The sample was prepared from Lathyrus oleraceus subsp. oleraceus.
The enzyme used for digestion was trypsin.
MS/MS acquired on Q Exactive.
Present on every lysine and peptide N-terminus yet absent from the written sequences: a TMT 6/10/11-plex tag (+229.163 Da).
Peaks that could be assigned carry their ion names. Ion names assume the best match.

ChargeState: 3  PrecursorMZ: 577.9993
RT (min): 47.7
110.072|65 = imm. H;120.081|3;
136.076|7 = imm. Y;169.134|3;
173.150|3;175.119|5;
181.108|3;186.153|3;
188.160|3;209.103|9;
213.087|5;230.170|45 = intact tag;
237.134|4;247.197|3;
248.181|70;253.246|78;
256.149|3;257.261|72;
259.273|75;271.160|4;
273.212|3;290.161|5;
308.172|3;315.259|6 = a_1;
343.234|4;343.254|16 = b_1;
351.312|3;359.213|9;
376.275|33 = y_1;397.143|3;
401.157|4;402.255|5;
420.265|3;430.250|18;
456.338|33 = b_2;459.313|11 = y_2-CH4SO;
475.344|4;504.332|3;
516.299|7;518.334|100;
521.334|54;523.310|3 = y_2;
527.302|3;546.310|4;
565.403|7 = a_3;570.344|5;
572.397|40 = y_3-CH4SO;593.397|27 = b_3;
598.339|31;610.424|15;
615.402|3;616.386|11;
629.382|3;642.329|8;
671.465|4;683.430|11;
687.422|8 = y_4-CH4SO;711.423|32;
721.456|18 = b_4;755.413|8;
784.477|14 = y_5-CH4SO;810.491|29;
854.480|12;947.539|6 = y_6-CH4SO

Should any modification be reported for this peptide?
Yes, list oxidation on M9.

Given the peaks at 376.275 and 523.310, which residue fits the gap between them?
The gap comes to 147.035. The residue that fits is methionine (M) with oxidation, residue mass 147.035.

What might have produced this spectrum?
1. LLHQYPDIM(+15.99)K (95%)

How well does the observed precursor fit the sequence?
That is an error of -2.0 ppm, since the calculated m/z is 578.0004.

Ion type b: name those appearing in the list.
b1, b2, b3 and b4.

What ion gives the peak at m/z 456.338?
Peak m/z 456.338 -> b_2: the first 2 residues (LL), charge 1+.